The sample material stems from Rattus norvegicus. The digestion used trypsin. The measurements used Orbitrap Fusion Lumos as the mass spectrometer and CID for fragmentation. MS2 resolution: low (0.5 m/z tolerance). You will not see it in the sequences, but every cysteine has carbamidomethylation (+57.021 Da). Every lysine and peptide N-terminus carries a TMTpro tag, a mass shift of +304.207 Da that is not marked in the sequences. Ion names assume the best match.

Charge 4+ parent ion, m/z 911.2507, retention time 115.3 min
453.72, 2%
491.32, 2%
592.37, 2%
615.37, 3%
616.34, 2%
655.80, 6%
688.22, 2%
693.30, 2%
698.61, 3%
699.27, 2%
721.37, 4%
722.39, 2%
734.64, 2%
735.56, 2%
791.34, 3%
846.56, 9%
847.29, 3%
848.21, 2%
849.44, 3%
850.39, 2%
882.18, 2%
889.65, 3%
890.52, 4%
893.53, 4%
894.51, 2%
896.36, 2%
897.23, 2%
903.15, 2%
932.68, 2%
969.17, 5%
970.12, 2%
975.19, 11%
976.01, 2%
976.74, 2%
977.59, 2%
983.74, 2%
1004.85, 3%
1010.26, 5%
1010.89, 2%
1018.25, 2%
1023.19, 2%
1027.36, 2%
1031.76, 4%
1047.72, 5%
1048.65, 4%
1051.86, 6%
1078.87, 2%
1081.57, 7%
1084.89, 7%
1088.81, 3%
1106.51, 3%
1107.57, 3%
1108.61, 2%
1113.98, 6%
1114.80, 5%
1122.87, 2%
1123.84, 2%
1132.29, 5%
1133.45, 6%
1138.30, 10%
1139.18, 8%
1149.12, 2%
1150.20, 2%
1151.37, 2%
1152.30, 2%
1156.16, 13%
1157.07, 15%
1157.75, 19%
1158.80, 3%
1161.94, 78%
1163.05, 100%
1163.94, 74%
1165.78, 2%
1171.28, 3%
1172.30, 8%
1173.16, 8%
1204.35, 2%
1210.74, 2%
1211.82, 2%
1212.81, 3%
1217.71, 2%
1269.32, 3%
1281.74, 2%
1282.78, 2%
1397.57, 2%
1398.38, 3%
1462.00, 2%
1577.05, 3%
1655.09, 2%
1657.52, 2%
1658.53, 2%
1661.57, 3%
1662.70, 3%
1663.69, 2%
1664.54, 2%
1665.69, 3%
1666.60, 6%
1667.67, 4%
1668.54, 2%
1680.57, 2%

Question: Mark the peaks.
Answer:
mz,ion
491.32,b2
615.37,y6
721.37,b4
722.39,b4 13C
846.56,y20 3+
849.44,b5
850.39,b5 13C
975.19,b15 2+
1031.76,b16 2+
1047.72,y7
1106.51,b8
1107.57,b8 13C
1157.07,b27 3+

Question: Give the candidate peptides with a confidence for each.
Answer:
* SVTEQGAELSNEERNLLSVAYKNVVGAR: 99%